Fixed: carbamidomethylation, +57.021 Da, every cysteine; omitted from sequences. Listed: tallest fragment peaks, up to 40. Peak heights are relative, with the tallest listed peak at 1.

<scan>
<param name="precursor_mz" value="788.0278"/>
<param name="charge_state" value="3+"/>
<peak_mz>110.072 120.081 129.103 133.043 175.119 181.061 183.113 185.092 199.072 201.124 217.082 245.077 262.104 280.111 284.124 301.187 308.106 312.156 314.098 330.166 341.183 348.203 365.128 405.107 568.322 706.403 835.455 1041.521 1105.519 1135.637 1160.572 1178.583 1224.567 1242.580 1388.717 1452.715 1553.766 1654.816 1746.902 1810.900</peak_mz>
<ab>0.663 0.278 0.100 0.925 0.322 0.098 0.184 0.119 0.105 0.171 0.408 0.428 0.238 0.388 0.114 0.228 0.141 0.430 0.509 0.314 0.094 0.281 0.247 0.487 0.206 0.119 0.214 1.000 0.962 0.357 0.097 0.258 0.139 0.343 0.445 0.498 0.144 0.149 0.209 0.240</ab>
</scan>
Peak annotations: {"110.072": "Imm-H", "120.081": "Imm-F", "133.043": "Imm-C(cam)", "175.119": "y1", "217.082": "a2", "245.077": "b2", "312.156": "internal-ESL-H2O", "330.166": "internal-ESL", "348.203": "internal-PLH", "365.128": "internal-CFG", "405.107": "b3", "1041.521": "y9-CH4SO", "1105.519": "y9", "1178.583": "y10-CH4SO", "1224.567": "y10-H2O", "1242.580": "y10", "1388.717": "y12-CH4SO", "1452.715": "y12", "1553.766": "y13", "1654.816": "y14", "1746.902": "y16-CH4SO", "1810.900": "y16"}
Ranking:
1. DECFGVTTPLHPESLLEM(+15.99)DR 90%
Chemical formula: C100H156N26O36S2 | Monoisotopic mass: 2361.0617 Da | Error: -0.1 ppm | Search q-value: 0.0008 | Protein match: SFRICE_002669 (LOC126911970, A0A2H1VI35) | Residues: 107-126 | Order not shown by the fragments: D1-E2, G5-V6, P9-L10, P12-D19

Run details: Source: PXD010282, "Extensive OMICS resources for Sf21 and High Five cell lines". The study covers Spodoptera frugiperda and Trichoplusia ni. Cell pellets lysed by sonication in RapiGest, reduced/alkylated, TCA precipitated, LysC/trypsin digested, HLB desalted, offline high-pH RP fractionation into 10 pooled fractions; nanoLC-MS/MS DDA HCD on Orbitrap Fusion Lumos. The sample: strain: Sf21; material: cells; extract: tryptic peptides, high pH reversed-phase prefractionated; method: MaxQuant Andromeda peak list, HCD FTMS. For digestion, trypsin was used. Fragment peaks have been charge-reduced to 1+ wherever their charge could be determined.